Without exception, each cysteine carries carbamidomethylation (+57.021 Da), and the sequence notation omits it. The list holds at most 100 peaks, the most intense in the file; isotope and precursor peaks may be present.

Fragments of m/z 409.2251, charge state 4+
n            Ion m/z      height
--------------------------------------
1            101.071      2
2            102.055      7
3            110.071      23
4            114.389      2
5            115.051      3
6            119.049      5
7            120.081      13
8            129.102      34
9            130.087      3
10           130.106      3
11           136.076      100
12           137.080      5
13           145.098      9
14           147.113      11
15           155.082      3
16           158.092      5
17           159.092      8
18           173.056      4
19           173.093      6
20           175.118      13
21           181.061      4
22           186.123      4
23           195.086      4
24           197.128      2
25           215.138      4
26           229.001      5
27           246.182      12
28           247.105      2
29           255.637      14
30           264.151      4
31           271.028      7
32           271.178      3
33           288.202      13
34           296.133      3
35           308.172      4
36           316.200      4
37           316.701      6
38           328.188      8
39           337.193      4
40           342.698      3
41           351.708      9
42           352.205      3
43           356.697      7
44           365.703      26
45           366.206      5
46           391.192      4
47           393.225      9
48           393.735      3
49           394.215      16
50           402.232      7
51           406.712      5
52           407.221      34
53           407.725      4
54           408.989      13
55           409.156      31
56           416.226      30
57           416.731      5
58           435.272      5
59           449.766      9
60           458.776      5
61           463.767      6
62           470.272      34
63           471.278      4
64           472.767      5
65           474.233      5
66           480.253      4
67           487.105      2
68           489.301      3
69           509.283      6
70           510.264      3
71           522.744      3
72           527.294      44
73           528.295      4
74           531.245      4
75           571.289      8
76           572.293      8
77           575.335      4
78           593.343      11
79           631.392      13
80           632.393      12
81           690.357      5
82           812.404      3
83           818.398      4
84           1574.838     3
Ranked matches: {"TGHALLHTLYGQ[-17.0265]ALR": "70%"}
Precursor neutral mass: 1632.871 Da
Assignments: 110.071 is imm. H | 136.076 is imm. Y | 137.080 is imm. Y isotope | 158.092 is y1-NH3 | 175.118 is y1 | 195.086 is internal GH | 197.128 is internal TL-H2O | 215.138 is internal TL | 255.637 is y5-NH3 2+ | 264.151 is y5 2+ | 271.178 is y2-NH3 | 288.202 is y2 | 296.133 is b3 | 356.697 is b7-H2O 2+ | 365.703 is b7 2+ | 366.206 is b7 2+ isotope | 407.221 is b8-H2O 2+ | 407.725 is b8-H2O 2+ isotope | 416.226 is b8 2+ | 416.731 is b8 2+ isotope | 435.272 is internal HALL | 463.767 is b9-H2O 2+ | 470.272 is y4 | 471.278 is y4 isotope | 472.767 is b9 2+ | 480.253 is b5 | 510.264 is y5-NH3 | 527.294 is y5 | 528.295 is y5 isotope | 575.335 is b6-H2O | 593.343 is b6 | 690.357 is y6

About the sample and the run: Material from Saccharomyces cerevisiae was analysed. Sample conditions: material: mitochondria. The protease here was trypsin. Run on Orbitrap Exploris 480.